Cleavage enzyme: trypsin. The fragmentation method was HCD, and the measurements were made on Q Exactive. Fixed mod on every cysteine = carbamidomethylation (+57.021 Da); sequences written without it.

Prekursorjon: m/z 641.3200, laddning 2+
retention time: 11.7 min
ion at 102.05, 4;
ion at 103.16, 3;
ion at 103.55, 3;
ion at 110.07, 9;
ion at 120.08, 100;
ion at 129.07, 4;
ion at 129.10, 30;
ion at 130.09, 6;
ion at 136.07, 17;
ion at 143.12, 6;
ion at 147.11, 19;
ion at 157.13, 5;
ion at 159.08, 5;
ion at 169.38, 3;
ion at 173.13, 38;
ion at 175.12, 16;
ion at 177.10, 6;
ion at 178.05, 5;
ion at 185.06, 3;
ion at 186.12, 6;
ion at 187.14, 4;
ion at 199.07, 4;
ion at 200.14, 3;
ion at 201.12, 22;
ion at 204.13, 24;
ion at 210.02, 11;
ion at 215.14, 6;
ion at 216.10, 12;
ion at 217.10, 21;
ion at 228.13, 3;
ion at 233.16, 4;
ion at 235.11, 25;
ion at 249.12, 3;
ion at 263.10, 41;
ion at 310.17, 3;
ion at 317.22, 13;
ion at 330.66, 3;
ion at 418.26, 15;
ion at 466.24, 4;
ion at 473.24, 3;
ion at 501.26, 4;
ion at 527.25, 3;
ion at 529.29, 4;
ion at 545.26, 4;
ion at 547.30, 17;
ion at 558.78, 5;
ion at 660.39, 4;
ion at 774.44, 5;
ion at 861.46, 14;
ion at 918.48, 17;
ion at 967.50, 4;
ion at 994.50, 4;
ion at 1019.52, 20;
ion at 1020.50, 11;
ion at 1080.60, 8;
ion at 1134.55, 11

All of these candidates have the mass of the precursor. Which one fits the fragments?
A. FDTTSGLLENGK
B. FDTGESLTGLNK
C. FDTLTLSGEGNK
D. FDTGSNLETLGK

D: FDTGSNLETLGK.

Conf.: 99%
Fragment matches: 147.11 y_1+, 204.13 y_2+, 317.22 y_3+, 418.26 y_4+, 547.30 y_5+, 660.39 y_6+, 774.44 y_7+, 861.46 y_8+, 918.48 y_9+, 1019.52 y_10+, 1134.55 y_11+, 263.10 b_2+, 129.10 y_1-H2O+, 130.09 y_1-NH3+, 186.12 y_2-H2O+, 529.29 y_5-H2O+, 501.26 y_10-H2O++, 558.78 y_11-H2O++, 235.11 a_2+, 159.08 internal-TG, 187.14 internal-TL-CO, 200.14 internal-NL-CO, 215.14 internal-TL, 228.13 internal-NL, 102.05 E immonium, 120.08 F immonium